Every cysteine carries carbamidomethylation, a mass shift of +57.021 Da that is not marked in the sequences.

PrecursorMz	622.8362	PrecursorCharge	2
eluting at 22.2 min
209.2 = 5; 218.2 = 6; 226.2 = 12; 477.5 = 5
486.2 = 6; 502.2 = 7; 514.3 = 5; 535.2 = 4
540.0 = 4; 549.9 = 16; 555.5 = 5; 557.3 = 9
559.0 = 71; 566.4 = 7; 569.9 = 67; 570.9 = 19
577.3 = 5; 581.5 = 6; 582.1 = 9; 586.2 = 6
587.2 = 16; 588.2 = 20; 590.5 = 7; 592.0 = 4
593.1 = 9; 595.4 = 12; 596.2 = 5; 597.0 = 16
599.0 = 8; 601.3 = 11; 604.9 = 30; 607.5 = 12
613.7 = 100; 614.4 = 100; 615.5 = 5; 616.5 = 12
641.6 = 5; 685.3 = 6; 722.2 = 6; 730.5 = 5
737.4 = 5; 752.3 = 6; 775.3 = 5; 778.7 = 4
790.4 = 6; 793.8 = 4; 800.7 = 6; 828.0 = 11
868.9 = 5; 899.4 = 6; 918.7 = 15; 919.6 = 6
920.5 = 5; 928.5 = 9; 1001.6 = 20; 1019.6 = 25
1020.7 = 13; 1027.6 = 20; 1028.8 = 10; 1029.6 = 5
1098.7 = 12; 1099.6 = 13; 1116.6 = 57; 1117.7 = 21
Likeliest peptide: KPTGAFYYVAK (99%)
Formula: C61H89N13O15 | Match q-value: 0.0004 | Observed mass: 1243.658 Da
Explained peaks: 209.2: b2-17; 218.2: y2; 226.2: b2; 549.9: b10^2 or y10-18^2; 559.0: y10^2; 613.7: prec-18^2; 737.4: a7; 790.4: y6; 918.7: y8; 919.6: y8 13C; 928.5: b8; 1001.6: y9-18; 1019.6: y9; 1020.7: y9 13C; 1027.6: b9; 1028.8: b9 13C; 1098.7: b10; 1099.6: y10-17; 1116.6: y10; 1117.7: y10 13C

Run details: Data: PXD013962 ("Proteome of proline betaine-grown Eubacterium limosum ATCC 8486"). Source species: Eubacterium limosum. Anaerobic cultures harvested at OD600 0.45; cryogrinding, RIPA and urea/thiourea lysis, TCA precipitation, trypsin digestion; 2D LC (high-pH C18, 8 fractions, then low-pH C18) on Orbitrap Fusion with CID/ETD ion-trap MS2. Cleavage enzyme: trypsin. Tandem mass spectra were obtained on Orbitrap Fusion. Fragments were measured at unit resolution, so match them within 0.5 m/z.